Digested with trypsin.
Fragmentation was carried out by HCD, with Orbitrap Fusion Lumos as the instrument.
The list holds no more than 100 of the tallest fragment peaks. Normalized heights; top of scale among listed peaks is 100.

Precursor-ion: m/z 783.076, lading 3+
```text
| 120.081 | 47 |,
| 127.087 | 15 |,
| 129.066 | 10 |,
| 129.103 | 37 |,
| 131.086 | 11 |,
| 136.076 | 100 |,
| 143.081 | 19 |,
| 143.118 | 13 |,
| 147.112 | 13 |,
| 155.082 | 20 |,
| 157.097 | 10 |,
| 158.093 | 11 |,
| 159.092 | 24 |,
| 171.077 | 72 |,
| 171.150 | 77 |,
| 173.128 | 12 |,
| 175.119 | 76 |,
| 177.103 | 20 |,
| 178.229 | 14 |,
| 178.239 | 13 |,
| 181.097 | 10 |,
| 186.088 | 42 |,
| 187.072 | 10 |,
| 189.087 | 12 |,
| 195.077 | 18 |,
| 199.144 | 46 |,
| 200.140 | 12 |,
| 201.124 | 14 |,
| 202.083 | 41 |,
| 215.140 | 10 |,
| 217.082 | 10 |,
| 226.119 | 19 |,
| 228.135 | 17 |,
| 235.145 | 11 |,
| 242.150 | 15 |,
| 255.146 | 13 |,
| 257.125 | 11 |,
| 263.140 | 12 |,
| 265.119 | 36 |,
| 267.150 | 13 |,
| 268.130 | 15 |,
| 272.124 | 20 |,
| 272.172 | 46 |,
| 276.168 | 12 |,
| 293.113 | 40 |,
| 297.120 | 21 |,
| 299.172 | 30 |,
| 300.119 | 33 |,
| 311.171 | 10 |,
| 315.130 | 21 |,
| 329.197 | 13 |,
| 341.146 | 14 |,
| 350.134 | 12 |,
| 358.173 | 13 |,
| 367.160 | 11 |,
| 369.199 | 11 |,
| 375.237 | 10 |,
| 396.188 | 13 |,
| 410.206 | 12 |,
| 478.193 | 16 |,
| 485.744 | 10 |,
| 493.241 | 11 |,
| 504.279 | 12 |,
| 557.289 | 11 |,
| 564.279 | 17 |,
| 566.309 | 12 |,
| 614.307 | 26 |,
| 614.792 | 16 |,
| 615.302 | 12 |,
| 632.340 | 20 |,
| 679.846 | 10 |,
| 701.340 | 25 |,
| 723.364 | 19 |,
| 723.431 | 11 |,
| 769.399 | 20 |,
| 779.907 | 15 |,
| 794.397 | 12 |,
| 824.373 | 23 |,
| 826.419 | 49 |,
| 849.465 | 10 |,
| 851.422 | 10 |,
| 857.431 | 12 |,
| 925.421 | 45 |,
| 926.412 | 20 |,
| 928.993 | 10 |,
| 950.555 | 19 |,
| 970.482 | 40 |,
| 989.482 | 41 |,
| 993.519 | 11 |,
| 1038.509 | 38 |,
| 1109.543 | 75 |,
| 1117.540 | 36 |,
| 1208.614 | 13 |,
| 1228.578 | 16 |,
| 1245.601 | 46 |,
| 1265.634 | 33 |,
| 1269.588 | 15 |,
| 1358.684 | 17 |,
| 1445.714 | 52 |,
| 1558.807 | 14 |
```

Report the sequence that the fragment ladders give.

Charge 3+ and m/z 783.076 put the neutral mass of the precursor at 2346.206 Da.

Take water plus a proton (19.018) as the start and read the y series from the C-terminus:
y1 175.119: +156.101 = R
y2 276.168: +101.049 = T
y3 375.237: +99.069 = V
y4 504.279: +129.042 = E
y5 632.340: +128.061 = Q
y6 769.399: +137.059 = H
y7 826.419: +57.020 = G
y8 989.482: +163.063 = Y
y9 1117.540: +128.058 = Q
y10 1245.601: +128.061 = Q
y11 1358.684: +113.083 = L/I
y12 1445.714: +87.030 = S
y13 1558.807: +113.093 = L/I
From the final y ion to the full peptide (MH+): 788.41 = a gap of unknown composition

Result: <788.41>LSLQQYGHQEVTR, incomplete where a mass is shown. Mass does not tell L from I, so L stands for either.

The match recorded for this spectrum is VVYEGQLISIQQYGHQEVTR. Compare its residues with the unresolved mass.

The gap of 788.41 is VVYEGQL, calculated 788.407.
The whole peptide comes to 2346.197 Da, against 2346.206 measured.

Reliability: very high, 99%
Identified fragments: 136.076 = immonium Y; 171.150 = a(2); 175.119 = y(1); 1445.714 = y(12); 826.419 = y(7); 1245.601 = y(10); 199.144 = b(2); 989.482 = y(8); 1117.540 = y(9); 299.172 = internal-GQL; 614.307 = y(10)-H2O(2+); 315.130 = internal-EGQ; 297.120 = internal-EGQ-H2O; 632.340 = y(5); 769.399 = y(6); 723.364 = y(12)(2+); 1358.684 = y(11); 478.193 = internal-YEGQ; 1228.578 = y(10)-NH3; 614.792 = y(10)-NH3(2+); 779.907 = y(13)(2+); 1558.807 = y(13); 504.279 = y(4); 276.168 = y(2); 350.134 = internal-YEG; 993.519 = y(17)(2+); 158.093 = y(1)-NH3; 375.237 = y(3); 679.846 = y(11)(2+); 928.993 = y(16)(2+)